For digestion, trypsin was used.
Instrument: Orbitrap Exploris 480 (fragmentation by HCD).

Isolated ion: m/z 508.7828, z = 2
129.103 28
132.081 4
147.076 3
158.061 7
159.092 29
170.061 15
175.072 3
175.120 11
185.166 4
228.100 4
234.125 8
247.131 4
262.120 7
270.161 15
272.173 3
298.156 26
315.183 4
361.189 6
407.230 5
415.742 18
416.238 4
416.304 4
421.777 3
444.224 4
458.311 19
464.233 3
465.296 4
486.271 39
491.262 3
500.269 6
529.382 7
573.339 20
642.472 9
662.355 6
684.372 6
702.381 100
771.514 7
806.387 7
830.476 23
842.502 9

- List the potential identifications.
  WKEDALVR (99%)

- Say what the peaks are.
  {"y1 +R": 175.120, "y4 +ALV": 458.311, "y5 +D": 573.339, "y6 +E": 702.381, "y7 +K": 830.476, "y7^2": 415.742, "b2 +WK": 315.183, "b3 +E": 444.224, "y6-H2O": 684.372, "y7-NH3^2": 407.230, "b2-NH3": 298.156, "parent-NH3^2": 500.269, "Imm-W": 159.092}
Likely also present: SSAELLLKR [z=2] - b2 175.072, y4 529.382, y5 642.472, y6 771.514, b8 842.502